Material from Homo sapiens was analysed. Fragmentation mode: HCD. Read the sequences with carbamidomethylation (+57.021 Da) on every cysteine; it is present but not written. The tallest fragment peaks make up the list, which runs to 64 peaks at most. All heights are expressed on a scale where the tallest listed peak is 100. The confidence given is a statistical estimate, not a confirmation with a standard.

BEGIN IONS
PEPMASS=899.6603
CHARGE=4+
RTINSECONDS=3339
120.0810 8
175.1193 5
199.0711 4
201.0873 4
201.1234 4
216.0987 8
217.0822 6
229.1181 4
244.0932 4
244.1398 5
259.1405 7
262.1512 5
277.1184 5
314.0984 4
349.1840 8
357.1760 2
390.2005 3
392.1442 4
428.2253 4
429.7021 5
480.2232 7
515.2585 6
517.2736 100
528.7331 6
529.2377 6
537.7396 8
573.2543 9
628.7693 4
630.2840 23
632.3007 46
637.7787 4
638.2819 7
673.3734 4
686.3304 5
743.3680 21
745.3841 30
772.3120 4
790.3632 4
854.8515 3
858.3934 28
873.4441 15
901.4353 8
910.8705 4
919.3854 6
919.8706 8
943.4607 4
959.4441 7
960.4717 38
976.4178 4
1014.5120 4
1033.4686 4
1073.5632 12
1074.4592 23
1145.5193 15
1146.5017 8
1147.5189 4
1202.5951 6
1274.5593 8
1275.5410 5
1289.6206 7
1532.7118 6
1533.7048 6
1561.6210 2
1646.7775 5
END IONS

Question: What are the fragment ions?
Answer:
m/z 120.0810: imm. F
m/z 175.1193: y1
m/z 199.0711: internal-DT-H2O
m/z 201.0873: internal-AE
m/z 201.1234: internal-LS
m/z 216.0987: internal-QS
m/z 217.0822: internal-DT
m/z 229.1181: internal-DL
m/z 244.0932: internal-DQ
m/z 244.1398: b2
m/z 259.1405: y5 2+
m/z 262.1512: y2
m/z 277.1184: internal-FE
m/z 349.1840: y3
m/z 357.1760: internal-LDQ
m/z 390.2005: internal-FEL
m/z 392.1442: internal-DFE
m/z 428.2253: b4
m/z 429.7021: b8 2+
m/z 480.2232: b9 2+
m/z 515.2585: b5
m/z 517.2736: y5
m/z 528.7331: b10-H2O 2+
m/z 529.2377: b10-H2O 2+ isotope
m/z 537.7396: b10 2+
m/z 573.2543: b11 2+
m/z 628.7693: b12-H2O 2+
m/z 630.2840: b6
m/z 632.3007: y6
m/z 637.7787: b12 2+
m/z 743.3680: b7
m/z 745.3841: y7
m/z 772.3120: b15-H2O 2+
m/z 854.8515: b16 2+
m/z 858.3934: b8
m/z 873.4441: y8
m/z 959.4441: b9
m/z 960.4717: y9
m/z 1073.5632: y10
m/z 1145.5193: b11
m/z 1202.5951: y11
m/z 1274.5593: b12
m/z 1532.7118: y14
m/z 1533.7048: y14 isotope
m/z 1561.6210: b15

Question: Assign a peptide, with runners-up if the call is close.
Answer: RSPSSDLDTDAEGDDFELLDQSELSQLDPASSR (99%)

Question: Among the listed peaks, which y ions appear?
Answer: y1, y2, y3, y5, y6, y7, y8, y9, y10, y11 and y14.